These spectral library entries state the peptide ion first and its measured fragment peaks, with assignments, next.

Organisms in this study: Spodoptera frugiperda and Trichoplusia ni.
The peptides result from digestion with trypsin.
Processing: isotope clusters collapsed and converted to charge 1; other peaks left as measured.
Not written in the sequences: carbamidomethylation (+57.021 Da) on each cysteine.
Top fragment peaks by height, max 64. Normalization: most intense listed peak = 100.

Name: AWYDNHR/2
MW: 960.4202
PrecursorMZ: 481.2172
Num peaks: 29
120.0806 3
121.3868 2
132.0807 10
136.0759 6 imm. Y
139.7575 2
144.9038 2
147.3710 2
147.3885 5
147.4114 12
147.4234 4
147.4680 2
159.0917 9 imm. W
170.0589 2
172.2117 2
175.1196 5 y1
187.0864 23
209.4669 2
230.1288 22 a2
257.8910 3
258.1241 16 b2
327.4293 2
352.6617 5 y5++
426.2209 20 y3
442.1263 3
541.2444 18 y4
554.3274 3
687.2904 3 y5-NH3
704.3106 100 y5
873.3666 15 y6-NH3
Estimated confidence: 99%